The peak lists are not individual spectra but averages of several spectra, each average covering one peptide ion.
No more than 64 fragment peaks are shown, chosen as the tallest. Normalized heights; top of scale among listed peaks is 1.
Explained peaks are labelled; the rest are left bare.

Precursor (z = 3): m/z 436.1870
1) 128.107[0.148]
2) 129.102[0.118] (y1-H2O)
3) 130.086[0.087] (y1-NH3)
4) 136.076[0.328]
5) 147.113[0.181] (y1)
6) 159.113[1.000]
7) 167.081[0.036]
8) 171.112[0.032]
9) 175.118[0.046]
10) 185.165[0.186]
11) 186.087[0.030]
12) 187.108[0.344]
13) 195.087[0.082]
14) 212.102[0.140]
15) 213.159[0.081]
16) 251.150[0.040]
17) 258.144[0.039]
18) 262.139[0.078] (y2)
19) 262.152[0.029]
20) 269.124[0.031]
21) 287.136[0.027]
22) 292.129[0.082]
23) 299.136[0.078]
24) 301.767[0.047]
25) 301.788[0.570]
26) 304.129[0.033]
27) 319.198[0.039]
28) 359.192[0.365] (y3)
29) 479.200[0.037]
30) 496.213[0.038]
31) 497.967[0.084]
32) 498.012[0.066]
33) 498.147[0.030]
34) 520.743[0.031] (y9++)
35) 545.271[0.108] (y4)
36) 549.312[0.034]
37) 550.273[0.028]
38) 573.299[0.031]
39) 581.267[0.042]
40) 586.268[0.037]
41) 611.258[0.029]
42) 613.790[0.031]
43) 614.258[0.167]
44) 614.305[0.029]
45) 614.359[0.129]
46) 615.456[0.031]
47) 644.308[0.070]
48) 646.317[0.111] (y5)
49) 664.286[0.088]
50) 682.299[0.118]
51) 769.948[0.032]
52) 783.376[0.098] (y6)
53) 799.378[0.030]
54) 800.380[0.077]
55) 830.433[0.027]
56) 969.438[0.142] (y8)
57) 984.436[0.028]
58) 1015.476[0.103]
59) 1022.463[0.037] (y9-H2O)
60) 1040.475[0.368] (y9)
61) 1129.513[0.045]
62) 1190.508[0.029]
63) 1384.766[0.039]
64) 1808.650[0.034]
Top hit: S(+79.97)VAGEHTWPDK, confident
Molecular formula: C54H80N15O21P
Calculated mass: 1305.5391 Da
Bonds covered: 8 of 10

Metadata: The material is from Escherichia coli. The spectra were recorded with HCD fragmentation.